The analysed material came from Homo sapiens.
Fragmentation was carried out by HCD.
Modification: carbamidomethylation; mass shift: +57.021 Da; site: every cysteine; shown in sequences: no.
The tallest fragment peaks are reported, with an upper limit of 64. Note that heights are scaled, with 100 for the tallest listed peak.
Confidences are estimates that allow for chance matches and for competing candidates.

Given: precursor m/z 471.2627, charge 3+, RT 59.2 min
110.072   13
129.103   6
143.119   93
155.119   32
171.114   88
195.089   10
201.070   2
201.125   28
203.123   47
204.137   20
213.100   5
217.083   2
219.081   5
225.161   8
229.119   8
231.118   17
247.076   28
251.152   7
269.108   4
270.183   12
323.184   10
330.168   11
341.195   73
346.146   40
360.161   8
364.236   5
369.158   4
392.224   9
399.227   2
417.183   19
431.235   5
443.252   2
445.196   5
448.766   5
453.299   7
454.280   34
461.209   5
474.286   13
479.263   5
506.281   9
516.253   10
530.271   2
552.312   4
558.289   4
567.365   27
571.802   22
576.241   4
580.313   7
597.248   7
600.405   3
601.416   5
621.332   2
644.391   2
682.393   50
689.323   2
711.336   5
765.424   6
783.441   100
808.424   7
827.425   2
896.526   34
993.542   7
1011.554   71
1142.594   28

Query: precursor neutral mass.
The calculation (m/z − 1.00728) × 3 returns 1410.766 Da.

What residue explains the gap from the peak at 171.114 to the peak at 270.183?
The separation is 99.069, consistent with valine (V) at residue mass 99.068.

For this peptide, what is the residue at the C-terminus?
Lysine (K)

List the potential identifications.
1. VAVMDITDIIHGK (confidence 0.99)

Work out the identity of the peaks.
110.072 imm. H | 129.103 y1-H2O | 143.119 a2 | 171.114 b2 | 195.089 int(HG) | 201.125 int(DI-CO) | 203.123 int(VM-CO) | 204.137 y2 | 217.083 int(TD) | 219.081 int(MD-CO) | 229.119 int(DI) | 231.118 int(VM) | 247.076 int(MD) | 251.152 int(IH) | 270.183 b3 | 323.184 y3-H2O | 330.168 int(DIT) | 341.195 y3 | 346.146 int(VMD) | 360.161 int(MDI) | 364.236 int(IIH) | 392.224 y7++ | 417.183 int(AVMD) | 443.252 int(ITDI) | 445.196 int(DITD) | 448.766 y8++ | 454.280 y4 | 461.209 int(MDIT) | 479.263 int(DIIH) | 506.281 y9++ | 516.253 b5 | 567.365 y5 | 571.802 y10++ | 621.332 y11++ | 682.393 y6 | 765.424 y7-H2O | 783.441 y7 | 896.526 y8 | 993.542 y9-H2O | 1011.554 y9 | 1142.594 y10